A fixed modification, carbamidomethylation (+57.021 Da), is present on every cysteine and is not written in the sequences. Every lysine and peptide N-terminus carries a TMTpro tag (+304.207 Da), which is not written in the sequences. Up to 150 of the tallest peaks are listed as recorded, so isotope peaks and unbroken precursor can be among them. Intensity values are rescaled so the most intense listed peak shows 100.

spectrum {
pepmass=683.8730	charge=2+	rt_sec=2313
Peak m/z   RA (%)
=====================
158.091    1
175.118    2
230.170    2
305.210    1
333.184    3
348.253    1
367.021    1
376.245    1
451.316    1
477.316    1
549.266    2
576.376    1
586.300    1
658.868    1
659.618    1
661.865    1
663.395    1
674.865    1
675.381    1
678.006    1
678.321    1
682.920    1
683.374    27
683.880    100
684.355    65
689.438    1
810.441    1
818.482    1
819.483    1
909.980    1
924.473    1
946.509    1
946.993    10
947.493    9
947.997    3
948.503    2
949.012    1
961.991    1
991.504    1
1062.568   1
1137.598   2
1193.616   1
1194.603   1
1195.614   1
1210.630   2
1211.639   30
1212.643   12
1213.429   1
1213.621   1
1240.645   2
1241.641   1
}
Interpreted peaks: 175.118 = y1 | 333.184 = y3 | 549.266 = y5 | 991.504 = y9 | 376.245 = b1 | 576.376 = b3 | 689.438 = b4 | 818.482 = b5 | 158.091 = y1-17 | 348.253 = a1 | 674.865 = precursor-18^2 | 305.210 = intact tag | 819.483 = b5 iso1
Possible identities:
1) ATVLESEGTR, probability 99%
Calculated monoisotopic mass: 1365.7424 Da
Precursor mass error: -8.0 ppm
Share of listed intensity explained: 6%
Backbone bonds with an ion: 6 of 9

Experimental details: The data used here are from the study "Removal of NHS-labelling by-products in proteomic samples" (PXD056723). The study's record names Homo sapiens and Bos taurus. Sample details: strain: Expi293; material: cell line tryptic peptides; treatment: Tris quench. Enzymatic digestion was performed using trypsin. The measurements used Orbitrap Ascend as the mass spectrometer and HCD for fragmentation.